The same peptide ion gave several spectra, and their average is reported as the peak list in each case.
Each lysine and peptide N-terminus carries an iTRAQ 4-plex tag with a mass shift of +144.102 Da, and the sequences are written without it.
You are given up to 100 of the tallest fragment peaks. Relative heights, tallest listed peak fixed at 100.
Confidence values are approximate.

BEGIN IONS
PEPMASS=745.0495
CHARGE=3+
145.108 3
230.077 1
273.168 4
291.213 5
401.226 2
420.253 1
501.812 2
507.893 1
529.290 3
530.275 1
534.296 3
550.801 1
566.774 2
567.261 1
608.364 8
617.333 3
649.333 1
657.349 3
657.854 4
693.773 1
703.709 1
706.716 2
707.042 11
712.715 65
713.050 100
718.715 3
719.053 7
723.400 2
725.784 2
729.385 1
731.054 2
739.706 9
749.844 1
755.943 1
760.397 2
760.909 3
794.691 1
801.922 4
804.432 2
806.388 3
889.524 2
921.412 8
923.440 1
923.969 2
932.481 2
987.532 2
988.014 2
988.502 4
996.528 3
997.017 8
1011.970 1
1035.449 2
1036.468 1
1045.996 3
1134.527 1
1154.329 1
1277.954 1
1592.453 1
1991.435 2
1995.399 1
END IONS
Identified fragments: [(291.213, "y1 +K"), (420.253, "y2 +E"), (534.296, "y3 +N"), (987.532, "y5 +KT(+79.97)"), (550.801, "y6++ +I"), (657.349, "y8++ +NV"), (273.168, "b1 +Q"), (401.226, "b2 +Q"), (529.290, "b3 +Q"), (806.388, "b5 +YN"), (617.333, "y4-H3PO4"), (889.524, "y5-H3PO4"), (501.812, "y6-H3PO4++"), (608.364, "y8-H3PO4++"), (145.108, "whole tag"), (657.854, "y8++ isotope")]
Match: QQQYNNNVIKT(+79.97)NEK
How sure: 90%
Elemental formula: C84[13C]9H154N26[15N]3O32P; Share of listed intensity explained: 15%; Backbone bonds with an ion: 10 of 13

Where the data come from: Species sampled: Plasmodium falciparum. Tandem mass spectra were obtained by HCD.